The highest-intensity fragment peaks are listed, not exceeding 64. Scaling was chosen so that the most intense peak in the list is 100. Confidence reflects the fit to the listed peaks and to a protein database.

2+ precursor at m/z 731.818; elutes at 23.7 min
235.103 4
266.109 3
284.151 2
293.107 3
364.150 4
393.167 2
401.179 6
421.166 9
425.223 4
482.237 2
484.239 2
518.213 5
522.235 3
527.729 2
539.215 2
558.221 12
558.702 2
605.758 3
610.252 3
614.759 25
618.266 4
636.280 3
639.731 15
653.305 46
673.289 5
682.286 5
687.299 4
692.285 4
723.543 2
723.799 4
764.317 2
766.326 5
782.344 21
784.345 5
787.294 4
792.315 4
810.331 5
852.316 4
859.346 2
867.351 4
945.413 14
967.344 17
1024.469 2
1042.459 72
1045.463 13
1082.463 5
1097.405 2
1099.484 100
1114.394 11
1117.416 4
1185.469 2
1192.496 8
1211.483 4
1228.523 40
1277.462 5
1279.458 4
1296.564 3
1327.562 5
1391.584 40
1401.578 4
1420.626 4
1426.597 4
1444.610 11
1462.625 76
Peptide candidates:
1) AYEGPYEGNGMFK	0.99
Modifications: none
Elemental formula: C66H91N15O21S
Matched intensity: 70%
Bonds covered: 10 of 12
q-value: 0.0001
Identified fragments:
235.103 4 none
266.109 3 none
284.151 2 none
293.107 3 none
364.150 4 b3+
393.167 2 none
401.179 6 none
421.166 9 b4+
425.223 4 y3+
482.237 2 y4+
484.239 2 none
518.213 5 none
522.235 3 none
527.729 2 none
539.215 2 none
558.221 12 none
558.702 2 none
605.758 3 y11-H2O++
610.252 3 none
614.759 25 y11++
618.266 4 none
636.280 3 y6-NH3+
639.731 15 none
653.305 46 y6+
673.289 5 none
682.286 5 none
687.299 4 y12-H2O++
692.285 4 none
723.543 2 none
723.799 4 none
764.317 2 none
766.326 5 none
782.344 21 y7+
784.345 5 none
787.294 4 none
792.315 4 b7-H2O+
810.331 5 b7+
852.316 4 none
859.346 2 none
867.351 4 b8+
945.413 14 y8+
967.344 17 none
1024.469 2 y9-H2O+
1042.459 72 y9+
1045.463 13 none
1082.463 5 y10-NH3+
1097.405 2 none
1099.484 100 y10+
1114.394 11 none
1117.416 4 none
1185.469 2 none
1192.496 8 none
1211.483 4 y11-NH3+
1228.523 40 y11+
1277.462 5 none
1279.458 4 none
1296.564 3 none
1327.562 5 none
1391.584 40 y12+
1401.578 4 none
1420.626 4 none
1426.597 4 none
1444.610 11 none
1462.625 76 prec+

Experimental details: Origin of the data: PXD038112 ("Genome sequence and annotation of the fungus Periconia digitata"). Derived from Periconia digitata. Digestion enzyme: trypsin. Data acquired on timsTOF Pro.